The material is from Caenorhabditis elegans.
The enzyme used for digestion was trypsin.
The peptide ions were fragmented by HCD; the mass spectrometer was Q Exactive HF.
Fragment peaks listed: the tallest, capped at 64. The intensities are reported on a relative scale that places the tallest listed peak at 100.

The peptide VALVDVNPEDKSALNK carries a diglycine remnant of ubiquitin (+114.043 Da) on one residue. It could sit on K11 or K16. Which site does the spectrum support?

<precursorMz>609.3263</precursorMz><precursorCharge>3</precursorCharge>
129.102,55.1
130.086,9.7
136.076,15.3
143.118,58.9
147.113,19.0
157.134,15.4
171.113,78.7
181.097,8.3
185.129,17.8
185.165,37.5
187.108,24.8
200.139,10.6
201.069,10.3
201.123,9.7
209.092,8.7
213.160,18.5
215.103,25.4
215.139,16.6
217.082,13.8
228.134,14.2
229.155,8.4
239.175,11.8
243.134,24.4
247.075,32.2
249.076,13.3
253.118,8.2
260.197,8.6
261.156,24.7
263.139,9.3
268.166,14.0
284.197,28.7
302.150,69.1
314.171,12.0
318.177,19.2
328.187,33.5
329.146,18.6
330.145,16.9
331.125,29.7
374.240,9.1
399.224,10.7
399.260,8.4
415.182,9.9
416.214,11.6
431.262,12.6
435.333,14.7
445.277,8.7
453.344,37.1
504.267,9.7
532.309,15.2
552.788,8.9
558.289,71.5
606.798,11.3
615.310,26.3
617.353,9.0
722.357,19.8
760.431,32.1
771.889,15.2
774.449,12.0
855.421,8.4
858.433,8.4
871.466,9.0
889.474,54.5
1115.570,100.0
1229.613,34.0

The modification sits at K11, so the peptide is VALVDVNPEDK(gg)SALNK. Modification at K11 explains y_1 at 147.113, y_3 at 374.240 and y_5 at 532.309; modification at K16 does not.

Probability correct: 99%
Assignments:
  129.102 y_1-H2O
  130.086 y_1-NH3
  143.118 a_2
  147.113 y_1
  157.134 int(AL-CO)
  171.113 b_2
  185.129 int(AL)
  185.165 int(LV-CO)
  187.108 int(VD-CO)
  200.139 int(LN-CO)
  213.160 int(LV)
  215.103 int(VD)
  228.134 int(LN)
  261.156 y_2
  284.197 b_3
  314.171 int(VDV)
  328.187 int(LVD)
  329.146 int(DVN)
  374.240 y_3
  399.224 int(ALVD)
  445.277 y_4
  532.309 y_5
  558.289 y_9(2+)
  606.798 y_10-NH3(2+)
  615.310 y_10(2+)
  722.357 y_12(2+)
  771.889 y_13(2+)
  774.449 y_6
  871.466 y_7-H2O
  889.474 y_7
  1115.570 y_9
  1229.613 y_10